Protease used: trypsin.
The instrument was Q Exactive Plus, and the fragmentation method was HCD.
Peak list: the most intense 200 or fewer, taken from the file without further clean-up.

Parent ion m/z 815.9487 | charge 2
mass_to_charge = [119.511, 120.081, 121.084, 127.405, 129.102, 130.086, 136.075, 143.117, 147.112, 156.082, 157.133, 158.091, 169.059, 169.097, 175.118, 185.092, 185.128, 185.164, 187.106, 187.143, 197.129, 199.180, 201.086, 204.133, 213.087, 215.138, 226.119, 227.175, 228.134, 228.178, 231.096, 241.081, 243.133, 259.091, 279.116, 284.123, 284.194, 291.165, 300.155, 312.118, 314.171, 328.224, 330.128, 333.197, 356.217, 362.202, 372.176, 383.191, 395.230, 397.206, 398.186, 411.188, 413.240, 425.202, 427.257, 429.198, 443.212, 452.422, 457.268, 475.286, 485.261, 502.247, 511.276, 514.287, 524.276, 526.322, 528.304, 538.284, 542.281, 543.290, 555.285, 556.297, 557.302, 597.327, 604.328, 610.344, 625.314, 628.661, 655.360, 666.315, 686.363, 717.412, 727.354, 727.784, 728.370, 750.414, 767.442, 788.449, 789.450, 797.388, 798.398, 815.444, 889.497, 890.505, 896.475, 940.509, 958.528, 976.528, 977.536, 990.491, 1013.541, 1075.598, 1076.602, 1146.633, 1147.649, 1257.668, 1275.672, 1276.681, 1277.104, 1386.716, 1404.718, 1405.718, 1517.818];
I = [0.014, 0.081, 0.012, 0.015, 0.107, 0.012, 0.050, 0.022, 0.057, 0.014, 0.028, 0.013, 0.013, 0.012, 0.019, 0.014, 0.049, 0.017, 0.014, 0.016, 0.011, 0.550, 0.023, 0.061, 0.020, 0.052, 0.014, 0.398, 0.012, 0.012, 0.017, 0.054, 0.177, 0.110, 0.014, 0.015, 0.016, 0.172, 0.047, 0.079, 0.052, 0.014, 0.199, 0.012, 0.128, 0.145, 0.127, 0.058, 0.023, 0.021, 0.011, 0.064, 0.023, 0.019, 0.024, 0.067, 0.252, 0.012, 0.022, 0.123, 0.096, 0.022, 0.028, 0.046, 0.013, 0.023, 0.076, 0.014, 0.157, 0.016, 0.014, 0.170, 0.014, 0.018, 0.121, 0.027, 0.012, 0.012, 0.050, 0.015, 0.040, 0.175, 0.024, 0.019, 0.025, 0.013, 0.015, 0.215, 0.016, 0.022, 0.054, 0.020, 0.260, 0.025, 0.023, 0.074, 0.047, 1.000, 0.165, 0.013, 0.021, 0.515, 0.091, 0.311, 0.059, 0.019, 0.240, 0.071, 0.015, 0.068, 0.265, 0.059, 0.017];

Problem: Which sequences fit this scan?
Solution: ILEEAVSTALELASGK
Assignment confidence: confident, 99%
Other contenders: -

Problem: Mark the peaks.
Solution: {"129.102": "y1-H2O", "130.086": "y1-NH3", "147.112": "y1", "157.133": "AL-CO internal", "185.128": "AL internal", "187.106": "y2-NH3", "199.180": "a2", "201.086": "EA internal", "204.133": "y2", "215.138": "LE-CO internal", "227.175": "b2", "228.178": "b2 13C", "231.096": "EE-CO internal", "241.081": "EE-H2O internal", "243.133": "LE internal", "259.091": "EE internal", "291.165": "y3", "300.155": "EAV internal", "312.118": "EEA-H2O internal", "314.171": "ALE internal", "328.224": "a3", "330.128": "EEA internal", "356.217": "b3", "362.202": "y4", "372.176": "LEE internal", "427.257": "ALEL internal", "429.198": "EEAV internal", "443.212": "LEEA internal", "457.268": "a4", "475.286": "y5", "485.261": "b4", "528.304": "a5", "538.284": "b5-H2O", "556.297": "b5", "557.302": "b5 13C", "604.328": "y6", "655.360": "b6", "717.412": "y7", "788.449": "y8", "789.450": "y8 13C", "889.497": "y9", "890.505": "y9 13C", "896.475": "b9-H2O", "976.528": "y10", "977.536": "y10 13C", "1075.598": "y11", "1076.602": "y11 13C", "1146.633": "y12", "1257.668": "y13-H2O", "1275.672": "y13", "1276.681": "y13 13C", "1386.716": "y14-H2O", "1404.718": "y14", "1405.718": "y14 13C"}

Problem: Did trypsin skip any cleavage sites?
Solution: Missed sites: 0.